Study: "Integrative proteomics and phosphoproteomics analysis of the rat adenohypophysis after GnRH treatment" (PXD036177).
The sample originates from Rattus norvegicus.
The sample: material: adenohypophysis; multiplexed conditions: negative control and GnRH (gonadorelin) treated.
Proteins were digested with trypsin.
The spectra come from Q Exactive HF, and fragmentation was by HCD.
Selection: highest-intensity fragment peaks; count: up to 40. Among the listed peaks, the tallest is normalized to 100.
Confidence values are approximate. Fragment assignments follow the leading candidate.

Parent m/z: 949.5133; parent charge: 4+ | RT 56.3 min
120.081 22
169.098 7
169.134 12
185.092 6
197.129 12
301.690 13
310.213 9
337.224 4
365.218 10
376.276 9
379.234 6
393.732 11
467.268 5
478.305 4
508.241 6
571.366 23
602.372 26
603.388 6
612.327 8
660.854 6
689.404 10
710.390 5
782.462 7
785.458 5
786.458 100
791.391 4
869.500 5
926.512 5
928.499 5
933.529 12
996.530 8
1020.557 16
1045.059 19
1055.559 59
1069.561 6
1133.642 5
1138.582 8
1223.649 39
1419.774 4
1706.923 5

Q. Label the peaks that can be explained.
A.
y1 +K[TMT6plex]: 376.28
y3 +PE: 602.37
y3²⁺: 301.69
y4 +S: 689.40
y5 +P: 786.46
y5²⁺: 393.73
y6 +F: 933.53
y6²⁺: 467.27
y7 +S: 1020.56
y8 +L: 1133.64
y16²⁺: 996.53
y17²⁺ +P: 1045.06
b3 +[TMT6plex]-ILD: 571.37
b5 +PN: 782.46
b6 +S: 869.50
b7 +G: 926.51
b8 +E: 1055.56
b10 +PA: 1223.65
b12 +PV: 1419.77
b15 +LSS: 1706.92
internal PA: 169.10
internal PV-CO: 169.13
internal SP: 185.09
internal PV: 197.13
internal PVL: 310.21
internal PAPV: 365.22
internal PAPVL: 478.31
internal PPPTD: 508.24
F immonium: 120.08

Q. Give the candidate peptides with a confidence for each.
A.
1) [TMT6plex]-ILDPNSGEPAPVLSSPPPTDLSTFLSFPSPEK[TMT6plex] (99%)

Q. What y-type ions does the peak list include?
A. y1, y3, y4, y5, y6, y7, y8, y16 and y17.

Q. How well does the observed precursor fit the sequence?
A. Calculation gives m/z 949.5091, hence an error of +4.5 ppm.

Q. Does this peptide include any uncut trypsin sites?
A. No.

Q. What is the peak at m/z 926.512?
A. The peak at m/z 926.512 belongs to b7, i.e. the first 7 residues (ILDPNSG), charge 1+.